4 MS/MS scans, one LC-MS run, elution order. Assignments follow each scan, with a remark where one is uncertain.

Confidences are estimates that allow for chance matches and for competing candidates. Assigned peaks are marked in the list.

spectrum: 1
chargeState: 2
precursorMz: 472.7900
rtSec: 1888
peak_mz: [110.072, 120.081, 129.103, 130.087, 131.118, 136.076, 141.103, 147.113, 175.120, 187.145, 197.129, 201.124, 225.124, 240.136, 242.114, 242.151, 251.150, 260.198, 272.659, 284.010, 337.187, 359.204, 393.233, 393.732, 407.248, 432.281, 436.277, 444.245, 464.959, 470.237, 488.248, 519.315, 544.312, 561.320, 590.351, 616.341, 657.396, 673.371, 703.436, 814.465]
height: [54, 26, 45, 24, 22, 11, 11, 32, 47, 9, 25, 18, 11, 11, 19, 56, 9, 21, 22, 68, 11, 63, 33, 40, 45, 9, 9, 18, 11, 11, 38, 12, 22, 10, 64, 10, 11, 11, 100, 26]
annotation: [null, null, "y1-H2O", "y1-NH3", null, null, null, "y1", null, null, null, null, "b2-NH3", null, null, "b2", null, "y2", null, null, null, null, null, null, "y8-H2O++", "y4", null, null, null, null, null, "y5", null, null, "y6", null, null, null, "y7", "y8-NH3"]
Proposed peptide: IQIASTAIK - 0.90
PTMs: none | Molecular formula: C42H77N11O13 | Monoisotopic mass: 943.5702 Da | Explained intensity: 41% | Source protein: BMP/retinoic acid-inducible neural-specific protein 3 (BRINP3, Q76B58) | Observed mass: 943.565 Da | Order not shown by the fragments: I1-Q2, T6-A7

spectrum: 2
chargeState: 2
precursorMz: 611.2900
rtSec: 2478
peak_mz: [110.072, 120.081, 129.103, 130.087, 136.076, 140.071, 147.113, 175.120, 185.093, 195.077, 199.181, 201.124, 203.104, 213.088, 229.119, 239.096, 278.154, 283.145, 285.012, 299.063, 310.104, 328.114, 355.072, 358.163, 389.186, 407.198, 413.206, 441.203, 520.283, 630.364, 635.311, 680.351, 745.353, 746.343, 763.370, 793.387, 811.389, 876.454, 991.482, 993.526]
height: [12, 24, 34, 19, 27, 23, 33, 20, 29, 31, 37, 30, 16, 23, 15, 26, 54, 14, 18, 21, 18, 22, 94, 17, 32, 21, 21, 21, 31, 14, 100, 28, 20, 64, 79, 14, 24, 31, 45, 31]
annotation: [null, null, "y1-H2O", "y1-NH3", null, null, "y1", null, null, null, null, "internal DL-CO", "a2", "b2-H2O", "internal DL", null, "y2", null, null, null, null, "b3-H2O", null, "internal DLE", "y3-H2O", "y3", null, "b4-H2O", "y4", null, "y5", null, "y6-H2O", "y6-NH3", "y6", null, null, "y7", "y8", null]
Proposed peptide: ETDLQDLEMK - 0.99
PTMs: none | Molecular formula: C50H84N12O21S | Monoisotopic mass: 1220.5595 Da | Explained intensity: 57% | Source protein: BMP/retinoic acid-inducible neural-specific protein 3 (BRINP3, Q76B58) | Observed mass: 1220.565 Da | Order not shown by the fragments: E1-T2

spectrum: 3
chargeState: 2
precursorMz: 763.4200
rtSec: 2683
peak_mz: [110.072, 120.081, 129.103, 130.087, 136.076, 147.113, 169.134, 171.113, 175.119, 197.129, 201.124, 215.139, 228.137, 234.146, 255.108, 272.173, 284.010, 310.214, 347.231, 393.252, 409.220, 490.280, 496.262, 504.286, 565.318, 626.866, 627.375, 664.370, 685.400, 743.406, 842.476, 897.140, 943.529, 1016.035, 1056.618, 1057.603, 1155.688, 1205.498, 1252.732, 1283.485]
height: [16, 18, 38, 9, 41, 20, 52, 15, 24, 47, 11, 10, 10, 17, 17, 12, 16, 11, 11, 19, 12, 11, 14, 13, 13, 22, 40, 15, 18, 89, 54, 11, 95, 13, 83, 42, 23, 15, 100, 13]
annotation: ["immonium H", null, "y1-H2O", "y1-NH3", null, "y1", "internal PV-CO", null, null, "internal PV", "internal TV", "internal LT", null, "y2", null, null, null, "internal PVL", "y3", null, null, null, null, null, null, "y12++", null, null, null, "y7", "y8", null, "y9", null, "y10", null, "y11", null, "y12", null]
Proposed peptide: GSQ(deam)PVLTVGTTHISK - 0.55; alternatively GSQPVLTVGTTHISK selected as M+1 - 0.40
The extra dalton could be deamidation or an isotope peak.
Source protein: Endoplasmic reticulum lectin 1 (ERLEC1, Q96DZ1) | Observed mass: 1524.825 Da

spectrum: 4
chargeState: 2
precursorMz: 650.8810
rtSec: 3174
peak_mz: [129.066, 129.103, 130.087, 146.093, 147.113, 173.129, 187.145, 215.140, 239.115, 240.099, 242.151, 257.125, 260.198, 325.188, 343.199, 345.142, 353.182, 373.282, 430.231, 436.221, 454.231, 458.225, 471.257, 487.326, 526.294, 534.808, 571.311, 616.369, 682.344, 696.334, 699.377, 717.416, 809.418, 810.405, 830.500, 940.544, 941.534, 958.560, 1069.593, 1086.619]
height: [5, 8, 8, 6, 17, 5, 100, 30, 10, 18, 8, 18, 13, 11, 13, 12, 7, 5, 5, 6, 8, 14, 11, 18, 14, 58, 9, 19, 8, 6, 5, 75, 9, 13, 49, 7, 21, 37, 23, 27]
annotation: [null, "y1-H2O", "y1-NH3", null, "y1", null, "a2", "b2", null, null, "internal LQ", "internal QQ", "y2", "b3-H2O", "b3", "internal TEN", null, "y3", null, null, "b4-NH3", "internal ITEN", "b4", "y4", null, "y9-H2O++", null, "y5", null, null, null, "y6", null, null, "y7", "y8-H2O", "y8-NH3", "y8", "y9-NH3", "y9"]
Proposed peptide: TLQQITENLIK - 0.99
PTMs: none | Molecular formula: C57H101N15O19 | Monoisotopic mass: 1299.7398 Da | Explained intensity: 83% | Source protein: BMP/retinoic acid-inducible neural-specific protein 3 (BRINP3, Q76B58) | Observed mass: 1299.747 Da | Order not shown by the fragments: T1-L2

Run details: The sample comes from Homo sapiens. The fragmentation method was HCD.